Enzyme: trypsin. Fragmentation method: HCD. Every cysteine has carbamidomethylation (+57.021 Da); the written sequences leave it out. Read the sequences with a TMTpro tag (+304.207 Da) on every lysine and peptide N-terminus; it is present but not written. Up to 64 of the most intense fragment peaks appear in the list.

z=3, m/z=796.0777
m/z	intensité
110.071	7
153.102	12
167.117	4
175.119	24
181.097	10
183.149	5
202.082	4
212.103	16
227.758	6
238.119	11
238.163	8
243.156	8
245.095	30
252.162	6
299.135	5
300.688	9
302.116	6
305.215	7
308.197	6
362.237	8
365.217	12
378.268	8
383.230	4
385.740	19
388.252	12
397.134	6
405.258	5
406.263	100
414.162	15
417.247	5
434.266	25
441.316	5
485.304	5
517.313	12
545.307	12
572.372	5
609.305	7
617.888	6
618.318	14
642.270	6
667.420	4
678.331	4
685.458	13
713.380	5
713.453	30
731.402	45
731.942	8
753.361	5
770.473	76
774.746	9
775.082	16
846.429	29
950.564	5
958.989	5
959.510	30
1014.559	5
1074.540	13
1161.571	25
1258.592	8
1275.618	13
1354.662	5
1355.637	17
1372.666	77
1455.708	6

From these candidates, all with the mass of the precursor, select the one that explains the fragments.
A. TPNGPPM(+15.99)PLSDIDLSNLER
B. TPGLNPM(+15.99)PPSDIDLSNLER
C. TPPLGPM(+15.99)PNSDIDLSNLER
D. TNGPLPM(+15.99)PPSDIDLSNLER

C, TPPLGPM(+15.99)PNSDIDLSNLER. b and y ions matched to peaks: 9 for A, 10 for B, 14 for C and 10 for D.

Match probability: 0.99
Fragment ions: y1 (175.119) | y3 (417.247) | y5 (618.318) | y6 (731.402) | y7 (846.429) | y8 (959.510) | y9 (1074.540) | y10 (1161.571) | y11 (1275.618) | y12 (1372.666) | b1 (406.263) | b4 (713.453) | b5 (770.473) | b7 (1014.559) | y11-NH3 (1258.592) | y12-H2O (1354.662) | y12-NH3 (1355.637) | y12-NH3²⁺ (678.331) | y13-CH4SO (1455.708) | b2-H2O (485.304) | b7-CH4SO (950.564) | a1 (378.268) | a3 (572.372) | a4 (685.458) | p-CH4SO³⁺ (774.746) | NS internal (202.082) | PN internal (212.103) | PM(+15.99) internal (245.095) | PNS internal (299.135) | GPM(+15.99) internal (302.116) | PPL internal (308.197) | PPLG internal (365.217) | PNSD internal (414.162) | PPLGPM(+15.99) internal (609.305) | PNSDID internal (642.270) | intact tag (305.215) | p-CH4SO³⁺ iso1 (775.082)